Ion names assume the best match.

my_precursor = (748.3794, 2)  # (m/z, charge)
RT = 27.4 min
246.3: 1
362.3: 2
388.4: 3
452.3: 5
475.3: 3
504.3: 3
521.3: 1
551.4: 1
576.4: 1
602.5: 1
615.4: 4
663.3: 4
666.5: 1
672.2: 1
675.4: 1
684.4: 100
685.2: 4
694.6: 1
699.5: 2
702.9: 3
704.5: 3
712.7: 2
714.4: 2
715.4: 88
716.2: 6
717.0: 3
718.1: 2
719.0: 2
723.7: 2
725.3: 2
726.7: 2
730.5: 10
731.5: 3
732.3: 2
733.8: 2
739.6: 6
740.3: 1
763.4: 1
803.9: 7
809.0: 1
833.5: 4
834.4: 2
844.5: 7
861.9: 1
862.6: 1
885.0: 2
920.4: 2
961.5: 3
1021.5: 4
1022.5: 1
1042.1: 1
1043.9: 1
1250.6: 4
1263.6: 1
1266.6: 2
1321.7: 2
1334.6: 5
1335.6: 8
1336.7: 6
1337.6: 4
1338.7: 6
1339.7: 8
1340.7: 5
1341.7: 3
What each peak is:
y5: 663.3
y8 +TQE: 1021.5
b2 +(tmtpro)-GI: 475.3
b4 +TQ: 704.5
b5 +E: 833.5
b6 +Q: 961.5
b8 +C(cam)E: 1250.6
precursor-H2O++: 739.6
b5 M+1: 834.4
y8 M+1: 1022.5
Proposed peptide: (tmtpro)-GITQEQC(cam)EAR
Chance of being right: 0.90
Mods: a TMTpro tag on the N-terminus and carbamidomethylation on C7
Calculated monoisotopic mass: 1494.7421 Da
Explained intensity: 9%
Backbone bonds with an ion: 5 of 9
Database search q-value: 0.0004
Precursor neutral mass: 1494.744 Da
Order not fixed by the main ion series: G1-I2, T3-Q4, C7-E8, A9-R10

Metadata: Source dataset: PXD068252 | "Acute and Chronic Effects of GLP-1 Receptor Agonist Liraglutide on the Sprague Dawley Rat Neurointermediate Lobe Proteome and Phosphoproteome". Derived from Rattus norvegicus. Conditions of this sample: material: neurointermediate lobe of pituitary; strain: Sprague Dawley; fraction: 10. Protein digestion was performed with trypsin. The mass spectrometer used was Orbitrap Fusion Lumos, with CID as the fragmentation method. Fragment masses are of low resolution, good to about 0.5 m/z.